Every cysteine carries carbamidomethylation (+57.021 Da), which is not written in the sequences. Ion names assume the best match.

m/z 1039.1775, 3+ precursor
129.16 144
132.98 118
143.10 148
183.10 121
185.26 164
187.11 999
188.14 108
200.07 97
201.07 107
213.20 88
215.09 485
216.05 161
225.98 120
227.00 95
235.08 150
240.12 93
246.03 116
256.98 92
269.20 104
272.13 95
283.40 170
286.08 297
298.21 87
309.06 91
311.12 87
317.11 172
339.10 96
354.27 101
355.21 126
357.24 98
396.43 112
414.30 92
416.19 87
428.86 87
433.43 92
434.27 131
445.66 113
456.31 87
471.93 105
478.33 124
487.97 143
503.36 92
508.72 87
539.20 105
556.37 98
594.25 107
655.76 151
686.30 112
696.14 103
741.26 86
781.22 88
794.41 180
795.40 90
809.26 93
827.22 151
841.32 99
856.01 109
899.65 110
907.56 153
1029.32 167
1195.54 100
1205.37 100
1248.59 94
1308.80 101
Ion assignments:
mz,ion
434.27,y4
594.25,y5
354.27,y6^2
794.41,y7
907.56,y8
1248.59,y12
1029.32,y19^2
215.09,b2
286.08,b3
357.24,b4
414.30,b5
1205.37,b24^2
187.11,a2
795.40,y7 13C
Matches:
* TLAAGSINMAEVMQHPSEGGQVLSLCSSIK [fairly confident, 90%]
Formula: C130H219N37O45S3 | Explained intensity: 36% | Bonds covered: 11 of 29

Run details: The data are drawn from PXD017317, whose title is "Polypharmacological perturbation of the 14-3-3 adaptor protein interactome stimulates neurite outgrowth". Species of origin: Rattus norvegicus. Recorded for this sample: material: cortical neuron lysate; time: 7 days in vitro; extract: GST-14-3-3 epsilon pull-down. The peptides result from digestion with trypsin. MS/MS acquired on Orbitrap Fusion. Expect fragment mass errors of up to 0.5 m/z.